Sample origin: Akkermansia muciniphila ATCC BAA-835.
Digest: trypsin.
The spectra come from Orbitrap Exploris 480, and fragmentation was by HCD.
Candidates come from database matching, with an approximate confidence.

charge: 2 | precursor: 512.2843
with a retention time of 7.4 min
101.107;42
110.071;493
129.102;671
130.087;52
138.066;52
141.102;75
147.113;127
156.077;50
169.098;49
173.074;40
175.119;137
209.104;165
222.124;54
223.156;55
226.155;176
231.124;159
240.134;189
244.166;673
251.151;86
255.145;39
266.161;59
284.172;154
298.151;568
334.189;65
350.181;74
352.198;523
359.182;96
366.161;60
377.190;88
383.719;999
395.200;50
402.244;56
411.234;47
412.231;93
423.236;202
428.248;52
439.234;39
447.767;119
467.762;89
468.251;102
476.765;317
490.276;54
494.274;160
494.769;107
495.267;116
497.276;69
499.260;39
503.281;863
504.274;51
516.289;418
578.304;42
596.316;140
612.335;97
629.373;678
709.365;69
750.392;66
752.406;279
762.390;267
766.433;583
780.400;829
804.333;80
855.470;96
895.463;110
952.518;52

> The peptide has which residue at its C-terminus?
Arginine, symbol R.

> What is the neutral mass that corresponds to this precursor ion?
The neutral mass is 1022.554 Da, from (m/z − 1.00728) × 2.

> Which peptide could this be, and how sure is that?
#1 EKHLNNIR | 90%

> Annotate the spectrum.
immonium K at 101.107; immonium H at 110.071; y1 at 175.119; b2-H2O at 240.134; b3-H2O at 377.190; y6++ at 383.719; b3 at 395.200; y3 at 402.244; y7++ at 447.767; b4-H2O at 490.276; y4-NH3 at 499.260; prec-H2O++ at 503.281; y4 at 516.289; y5 at 629.373; y6 at 766.433

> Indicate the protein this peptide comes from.
Large ribosomal subunit assembly factor BipA (bipA, B2UQ24), residues 545 to 552.

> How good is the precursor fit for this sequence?
The m/z calculates to 512.2883, so the error is -7.9 ppm.

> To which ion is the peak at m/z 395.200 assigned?
m/z 395.200 represents b3, namely the first 3 residues (EKH), charge 1+.